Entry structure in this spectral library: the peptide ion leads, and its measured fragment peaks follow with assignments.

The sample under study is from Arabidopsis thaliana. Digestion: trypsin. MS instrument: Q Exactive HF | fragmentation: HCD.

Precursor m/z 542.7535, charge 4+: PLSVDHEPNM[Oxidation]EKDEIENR
102.055 16 imm. E
110.072 48 imm. H
120.081 4
129.102 34
136.076 13
147.113 9
159.113 15 internal-SV-CO
175.119 12 y_1
183.149 100 a_2
187.107 9 internal-SV
201.123 4 internal-LS
208.845 7
208.870 16
211.144 32 b_2
212.103 7 internal-PN
230.095 12
240.134 6 internal-EK-H2O
253.092 7 internal-DH
258.091 16
258.144 7 internal-EK
267.108 8 internal-HE
272.134 4 y_2-NH3
276.155 4
289.162 39 y_2
298.176 7 b_3
301.978 7
311.171 15
325.168 41 b_6(2+)
375.690 10
382.134 12 internal-DHE
389.689 37 b_7(2+)
418.205 30 y_3
439.195 10 internal-SVDH
464.212 9 y_11(3+)
512.272 26 b_5
527.005 6
531.289 24 y_4
538.251 6 prec-H2O(4+)
538.502 7 prec-NH3(4+)
552.912 4 y_13(3+)
568.237 24
615.288 7 y_10-CH4SO(2+)
631.958 15
647.288 15 y_10(2+)
649.332 14 b_6
653.290 37 y_16(3+)
660.330 19 y_5
663.815 30 y_11-CH4SO(2+)
669.650 8
681.318 11
684.983 10
686.812 4 y_11-H2O(2+)
690.986 20 y_17(3+)
695.817 67 y_11(2+)
719.331 4
719.832 6
751.339 13 y_12-H2O(2+)
751.829 4 y_12-NH3(2+)
760.343 4 y_12(2+)
775.359 44 y_6
778.367 6 b_7
827.375 22
903.449 9 y_7
987.407 20
Certainty: very high

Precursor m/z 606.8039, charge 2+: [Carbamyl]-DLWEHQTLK
102.055 10 imm. E
104.053 5
110.072 17 imm. H
129.102 30 y_1-H2O
130.086 28 y_1-NH3
136.076 57
140.071 9
141.103 9
147.113 43 y_1
159.040 5 b_1
159.092 100 imm. W
175.119 15
185.092 10
201.123 19
209.925 18
213.087 22
217.137 10
230.096 5
231.097 13
249.159 34
258.091 28
260.196 11 y_2
272.126 21 b_2
272.175 4 internal-LW-CO
280.165 11
300.170 12 internal-LW
302.085 8
308.160 9
312.178 5
316.130 11 internal-WE
326.170 26
341.194 13
344.182 4
361.242 16 y_3
371.174 34
373.172 12
381.213 5
413.181 5
458.205 11 b_3
462.730 12 y_7-NH3(2+)
471.243 36 y_7(2+)
472.277 9 y_4-NH3
475.241 26
484.258 13
489.303 19 y_4
527.789 35 y_8(2+)
585.302 42
590.271 26
597.792 9 prec-H2O(2+)
598.291 27 prec-NH3(2+)
626.362 57 y_5
627.354 12
737.334 40
741.345 4
742.358 5
755.406 72 y_6
795.386 5
852.365 11 b_6
868.376 31
941.482 49 y_7
953.414 10 b_7
981.461 10
1054.489 14
1055.485 18
Certainty: high

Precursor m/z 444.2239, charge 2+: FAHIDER
110.072 35 imm. H
112.087 1 imm. R-NH3
120.081 33 imm. F
129.102 2
136.076 1
138.066 3
158.092 1 y_1-NH3
166.062 1
167.081 1
175.119 14 y_1
181.109 2 internal-AH-CO
191.118 15 a_2
192.076 2
209.103 10 internal-AH
219.112 5 b_2
223.155 9 internal-HI-CO
251.150 7 internal-HI
269.124 1
286.150 2 y_2-H2O
287.134 2 y_2-NH3
304.161 81 y_2
312.182 2
322.187 2 internal-AHI
335.169 100 y_5(2+)
338.161 5 b_3-H2O
340.161 1
348.166 5
353.170 1
356.171 25 b_3
366.177 15 internal-HID
370.688 27 y_6(2+)
375.680 2
402.162 1 y_3-NH3
419.188 23 y_3
426.703 5
435.216 1 prec-H2O(2+)
437.214 4 internal-AHID
441.262 1 a_4
469.256 2 b_4
495.219 1 internal-HIDE
532.273 42 y_4
549.244 2
584.283 9 b_5
652.307 1 y_5-NH3
669.331 28 y_5
740.369 7 y_6
Certainty: very high

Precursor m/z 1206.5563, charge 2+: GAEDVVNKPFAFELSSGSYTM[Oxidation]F
120.081 16 imm. F
129.102 8
136.076 11 imm. Y
187.144 11
208.875 16
208.899 88
213.160 8
214.054 14
215.139 59
221.093 8
226.119 9
227.174 8
249.090 63
249.123 42 y_2-CH4SO
262.119 17
272.122 8
286.176 30
301.934 11
301.972 34
313.122 82 y_2
326.171 29
344.183 13
363.166 28
373.137 13 b_4
385.246 28
414.169 86 y_3
415.180 10 internal-AEDV
454.190 9 b_5-H2O
472.204 41 b_5
482.229 10
484.326 11
498.327 11
525.267 9
571.270 29 b_6
577.238 12 y_4
605.282 9
668.402 8
689.340 11
721.287 10 y_6
734.346 15
752.364 11
783.421 11
785.406 16
786.378 9
808.314 11 y_7
813.387 10
895.350 31 y_8
968.501 9
979.461 9
1040.484 8
1057.537 9 b_10
1083.604 13
1092.506 9
1115.560 100
1149.026 9
1157.563 13
1158.057 69
1262.623 12
1275.642 11 b_12
1413.764 11
1414.756 13
1517.761 16 b_14
1518.787 10
1835.880 11 b_18
Certainty: very high

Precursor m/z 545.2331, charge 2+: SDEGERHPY
103.884 2
110.071 3 imm. H
115.457 1
136.075 2 imm. Y
157.060 4
175.071 7 a_2
186.524 2
203.066 11 b_2
208.730 2
209.536 4
209.560 15
233.129 2
262.658 2
279.134 100 y_2
301.968 7
350.912 18
435.199 2 y_7-H2O(2+)
444.203 10 y_7(2+)
463.701 9
522.228 2
524.651 2
536.233 2 prec-H2O(2+)
572.295 3 y_4
591.259 2
609.275 8
631.266 3
674.273 16 b_6
758.357 10 y_6
783.340 8 a_7
793.322 2 b_7-H2O
811.332 41 b_7
887.401 8 y_7
Certainty: very high